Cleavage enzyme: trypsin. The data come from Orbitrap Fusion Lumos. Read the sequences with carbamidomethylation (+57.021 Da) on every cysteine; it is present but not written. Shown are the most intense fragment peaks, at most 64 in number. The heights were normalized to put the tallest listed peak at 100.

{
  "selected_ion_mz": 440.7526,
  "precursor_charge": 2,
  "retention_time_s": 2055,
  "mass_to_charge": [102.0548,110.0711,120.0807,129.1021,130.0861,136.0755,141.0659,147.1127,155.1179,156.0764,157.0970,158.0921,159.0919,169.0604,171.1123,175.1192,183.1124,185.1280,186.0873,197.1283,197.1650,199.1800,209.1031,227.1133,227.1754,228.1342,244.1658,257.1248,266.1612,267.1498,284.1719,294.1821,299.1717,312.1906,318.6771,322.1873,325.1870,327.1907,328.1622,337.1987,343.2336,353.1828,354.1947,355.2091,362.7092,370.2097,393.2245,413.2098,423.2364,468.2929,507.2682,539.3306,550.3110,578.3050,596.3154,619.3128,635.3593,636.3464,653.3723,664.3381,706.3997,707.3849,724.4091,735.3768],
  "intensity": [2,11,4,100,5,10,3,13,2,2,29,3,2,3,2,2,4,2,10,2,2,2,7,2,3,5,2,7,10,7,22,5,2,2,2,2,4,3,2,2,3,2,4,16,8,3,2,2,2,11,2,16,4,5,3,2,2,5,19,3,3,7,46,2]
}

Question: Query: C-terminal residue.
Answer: Residue: lysine (K).

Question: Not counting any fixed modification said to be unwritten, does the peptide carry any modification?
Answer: No, there is none to report.

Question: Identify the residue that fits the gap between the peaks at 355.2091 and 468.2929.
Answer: Measured gap 113.0838 versus residue mass 113.0841: a match to leucine or isoleucine (L/I).

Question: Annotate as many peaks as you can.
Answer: 147.1127 = y1 +K, 284.1719 = y2 +H, 355.2091 = y3 +A, 468.2929 = y4 +L, 539.3306 = y5 +A, 653.3723 = y6 +N, 327.1907 = y6^2+, 724.4091 = y7 +A, 362.7092 = y7^2+, 157.0970 = b2 +GV, 228.1342 = b3 +A, 413.2098 = b5 +NA, 130.0861 = y1-NH3, 266.1612 = y2-H2O, 337.1987 = y3-H2O, 636.3464 = y6-NH3, 318.6771 = y6-NH3^2+, 707.3849 = y7-NH3, 354.1947 = y7-NH3^2+, 129.1021 = a2, 158.0921 = int. AN-CO, 171.1123 = int. VA, 185.1280 = int. AL, 186.0873 = int. AN, 209.1031 = int. AH, 257.1248 = int. ANA, 299.1717 = int. NAL, 322.1873 = int. LAH, 370.2097 = int. ANAL, 393.2245 = int. ALAH, 110.0711 = imm. H

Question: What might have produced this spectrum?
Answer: GVANALAHK
P(correct): 99%
Other possibilities: nothing close

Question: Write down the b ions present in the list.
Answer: b2, b3 and b5.

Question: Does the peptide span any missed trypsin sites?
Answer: No.

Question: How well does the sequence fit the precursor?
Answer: theoretical_mz=440.7536; error=-2.3 ppm.

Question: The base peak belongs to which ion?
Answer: m/z 129.1021: a2, the first 2 residues (GV), charge 1+, minus CO.